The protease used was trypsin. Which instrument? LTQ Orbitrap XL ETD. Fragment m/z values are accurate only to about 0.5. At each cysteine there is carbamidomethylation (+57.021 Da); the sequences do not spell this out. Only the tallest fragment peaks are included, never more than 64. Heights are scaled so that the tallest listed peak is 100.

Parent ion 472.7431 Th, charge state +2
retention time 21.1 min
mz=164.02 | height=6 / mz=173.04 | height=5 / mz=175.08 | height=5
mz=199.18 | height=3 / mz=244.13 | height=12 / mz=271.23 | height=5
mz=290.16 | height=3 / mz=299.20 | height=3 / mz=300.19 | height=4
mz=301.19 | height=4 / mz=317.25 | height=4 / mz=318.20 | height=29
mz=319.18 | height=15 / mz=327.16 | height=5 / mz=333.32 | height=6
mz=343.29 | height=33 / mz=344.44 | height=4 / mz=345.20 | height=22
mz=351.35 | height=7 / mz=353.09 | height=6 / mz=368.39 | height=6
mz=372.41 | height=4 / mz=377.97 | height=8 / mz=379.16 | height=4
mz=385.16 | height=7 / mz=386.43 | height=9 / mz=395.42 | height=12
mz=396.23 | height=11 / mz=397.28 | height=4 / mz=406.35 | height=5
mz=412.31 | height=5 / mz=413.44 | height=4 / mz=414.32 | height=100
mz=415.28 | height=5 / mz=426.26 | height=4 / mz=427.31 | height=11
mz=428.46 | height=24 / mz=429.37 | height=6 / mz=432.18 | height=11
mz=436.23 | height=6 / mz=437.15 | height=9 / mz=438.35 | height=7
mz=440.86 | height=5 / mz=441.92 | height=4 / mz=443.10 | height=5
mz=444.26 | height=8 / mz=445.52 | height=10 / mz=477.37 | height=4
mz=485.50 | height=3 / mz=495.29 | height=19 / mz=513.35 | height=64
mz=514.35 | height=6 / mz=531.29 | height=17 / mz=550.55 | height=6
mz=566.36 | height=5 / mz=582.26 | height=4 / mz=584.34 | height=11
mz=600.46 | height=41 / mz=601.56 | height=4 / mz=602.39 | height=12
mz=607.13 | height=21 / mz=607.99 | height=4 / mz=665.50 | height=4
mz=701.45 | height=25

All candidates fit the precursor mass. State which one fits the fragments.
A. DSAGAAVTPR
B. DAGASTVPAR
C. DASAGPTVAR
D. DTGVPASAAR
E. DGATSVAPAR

Answer: E, DGATSVAPAR. Matched b and y ions by option: 2 for A, 8 for B, 5 for C, 3 for D and 15 for E.

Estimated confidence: 99%
Explained peaks:
- b2, 173.04
- y1, 175.08
- b3, 244.13
- a4, 317.25
- b4-18, 327.16
- y3, 343.29
- b4, 345.20
- y8-18(2+), 377.97
- y4, 414.32
- b5, 432.18
- y5, 513.35
- y5 13C, 514.35
- b6, 531.29
- b7-18, 584.34
- y6, 600.46
- y6 13C, 601.56
- b7, 602.39
- y7, 701.45